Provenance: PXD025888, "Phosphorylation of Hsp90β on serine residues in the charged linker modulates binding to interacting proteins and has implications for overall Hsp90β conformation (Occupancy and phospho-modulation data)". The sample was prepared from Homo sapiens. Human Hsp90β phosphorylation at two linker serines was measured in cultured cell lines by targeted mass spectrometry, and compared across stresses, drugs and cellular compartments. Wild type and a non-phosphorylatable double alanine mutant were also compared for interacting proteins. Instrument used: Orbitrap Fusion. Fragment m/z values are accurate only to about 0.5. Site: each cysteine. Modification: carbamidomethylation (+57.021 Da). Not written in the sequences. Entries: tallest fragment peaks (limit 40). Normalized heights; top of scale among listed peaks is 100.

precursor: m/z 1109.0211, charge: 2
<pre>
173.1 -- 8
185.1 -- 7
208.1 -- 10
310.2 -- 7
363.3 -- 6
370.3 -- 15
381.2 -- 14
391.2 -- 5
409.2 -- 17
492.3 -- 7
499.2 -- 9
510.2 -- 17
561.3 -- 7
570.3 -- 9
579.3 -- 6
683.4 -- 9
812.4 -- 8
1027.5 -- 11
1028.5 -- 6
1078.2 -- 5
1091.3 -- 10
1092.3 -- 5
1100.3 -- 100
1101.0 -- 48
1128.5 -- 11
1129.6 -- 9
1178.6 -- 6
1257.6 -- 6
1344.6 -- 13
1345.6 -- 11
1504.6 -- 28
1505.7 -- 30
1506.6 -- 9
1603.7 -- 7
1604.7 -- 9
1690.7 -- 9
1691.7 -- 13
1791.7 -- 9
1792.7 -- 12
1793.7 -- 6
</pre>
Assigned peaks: 185.1 y1+ +R(+10.01); 370.3 y3+ +GQ; 499.2 y4+ +E; 570.3 y5+ +A; 683.4 y6+ +L; 812.4 y7+ +E; 1027.5 y9+ +SQ; 1128.5 y10+ +T; 1257.6 y11+ +E; 1344.6 y12+ +S; 1504.6 y13+ +C; 1603.7 y14+ +V; 1690.7 y15+ +S; 1791.7 y16+ +T; 208.1 b2-H2O+; 310.2 b3-NH3+; 409.2 b4-NH3+; 510.2 b5-NH3+; 1100.3 parent-H2O++; 1028.5 y9+ iso1; 1129.6 y10+ iso1; 1345.6 y12+ iso1; 1505.7 y13+ iso1; 1792.7 y16+ iso1
ID: QPTVTSVCSETSQELAEGQR(+10.01) (99%)
Bond coverage: 14 of 19
From protein: PDZ and LIM domain protein 5 (PDLIM5, Q96HC4)
Position in protein: 206-225
Observed mass: 2216.028 Da
Residues the ladder does not order: Q1-V4, S12-Q13, G18-Q19